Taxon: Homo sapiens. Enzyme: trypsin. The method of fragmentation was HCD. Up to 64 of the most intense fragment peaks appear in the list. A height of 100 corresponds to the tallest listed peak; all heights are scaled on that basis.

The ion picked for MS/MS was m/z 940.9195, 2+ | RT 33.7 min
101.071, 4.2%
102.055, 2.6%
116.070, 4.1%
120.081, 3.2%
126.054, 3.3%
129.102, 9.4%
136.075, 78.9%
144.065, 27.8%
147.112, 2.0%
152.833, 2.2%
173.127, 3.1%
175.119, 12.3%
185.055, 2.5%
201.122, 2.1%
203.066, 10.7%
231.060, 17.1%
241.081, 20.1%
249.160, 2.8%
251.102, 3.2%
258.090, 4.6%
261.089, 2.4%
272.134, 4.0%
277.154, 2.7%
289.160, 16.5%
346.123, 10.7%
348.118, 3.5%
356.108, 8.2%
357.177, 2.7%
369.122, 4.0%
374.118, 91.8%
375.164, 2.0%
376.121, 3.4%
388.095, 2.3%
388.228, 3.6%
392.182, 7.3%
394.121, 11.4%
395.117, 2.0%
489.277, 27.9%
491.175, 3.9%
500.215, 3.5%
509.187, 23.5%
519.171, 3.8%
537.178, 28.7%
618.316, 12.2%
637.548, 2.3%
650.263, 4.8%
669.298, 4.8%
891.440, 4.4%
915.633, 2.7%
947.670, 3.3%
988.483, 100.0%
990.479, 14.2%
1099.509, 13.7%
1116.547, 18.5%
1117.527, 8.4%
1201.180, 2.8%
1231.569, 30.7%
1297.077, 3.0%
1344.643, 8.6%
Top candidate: (ac)-TDDYLDQPC(cam)LETVNR
Posterior probability: 99%
Not ruled out: nothing close
Formula: C78H121N21O31S | Theoretical neutral mass: 1879.8258 Da | Explained intensity: 87% | Backbone bonds with an ion: 12 of 14 | From protein: Rab GDP dissociation inhibitor alpha (GDI1, P31150) | Position in protein: 194-208 | Observed mass: 1879.824 Da | Order taken from the database: C9-L10
Labelled peaks: 175.119 is y1+ +R; 289.160 is y2+ +N; 388.228 is y3+ +V; 489.277 is y4+ +T; 618.316 is y5+ +E; 891.440 is y7+ +C(cam)L; 988.483 is y8+ +P; 1116.547 is y9+ +Q; 1231.569 is y10+ +D; 1344.643 is y11+ +L; 144.065 is b1+ +(ac)-T; 374.118 is b3+ +DD; 537.178 is b4+ +Y; 650.263 is b5+ +L; 272.134 is y2-NH3+; 1099.509 is y9-NH3+; 241.081 is b2-H2O+; 356.108 is b3-H2O+; 519.171 is b4-H2O+; 116.070 is a1+; 346.123 is a3+; 509.187 is a4+; 173.127 is int TV-CO; 201.122 is int TV; 203.066 is int DD-CO; 231.060 is int DD; 249.160 is int YL-CO; 258.090 is int PC(cam); 277.154 is int YL; 357.177 is int LDQ; 392.182 is int DYL; 394.121 is int DDY; 500.215 is int PC(cam)LE; 101.071 is imm(Q); 102.055 is imm(E); 136.075 is imm(Y)